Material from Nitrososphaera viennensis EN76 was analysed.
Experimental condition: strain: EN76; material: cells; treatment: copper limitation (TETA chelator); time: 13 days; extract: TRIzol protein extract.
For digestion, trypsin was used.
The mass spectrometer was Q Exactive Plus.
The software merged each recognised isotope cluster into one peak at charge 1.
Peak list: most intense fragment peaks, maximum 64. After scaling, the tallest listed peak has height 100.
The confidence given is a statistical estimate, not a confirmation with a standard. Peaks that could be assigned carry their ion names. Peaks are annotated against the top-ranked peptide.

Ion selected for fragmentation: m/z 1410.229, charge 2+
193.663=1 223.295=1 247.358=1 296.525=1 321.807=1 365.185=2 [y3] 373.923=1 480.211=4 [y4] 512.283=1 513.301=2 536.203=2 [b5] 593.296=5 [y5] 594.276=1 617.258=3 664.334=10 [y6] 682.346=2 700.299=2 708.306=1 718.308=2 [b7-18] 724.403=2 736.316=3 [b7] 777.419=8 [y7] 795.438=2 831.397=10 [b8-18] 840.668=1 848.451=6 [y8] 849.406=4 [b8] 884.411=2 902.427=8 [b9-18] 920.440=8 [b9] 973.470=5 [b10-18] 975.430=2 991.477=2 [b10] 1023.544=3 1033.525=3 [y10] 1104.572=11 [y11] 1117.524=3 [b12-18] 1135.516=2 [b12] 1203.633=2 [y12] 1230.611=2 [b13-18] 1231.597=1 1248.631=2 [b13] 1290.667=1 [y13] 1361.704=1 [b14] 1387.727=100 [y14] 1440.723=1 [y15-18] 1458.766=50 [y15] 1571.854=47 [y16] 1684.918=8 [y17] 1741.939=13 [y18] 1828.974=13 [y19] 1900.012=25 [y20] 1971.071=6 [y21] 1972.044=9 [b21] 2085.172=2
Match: TTMSDSLLAASGIIAPSVAGQALALDSMK (0.99)
Mods: none
Formula: C120H207N31O42S2
Explained intensity: 92%
Protein: Elongation factor 2 (fusA, A0A060HQK7)
Measured neutral mass: 2818.443 Da
Stretches of unproven order: T1-D5, S6-L7, G20-Q21, S27-K29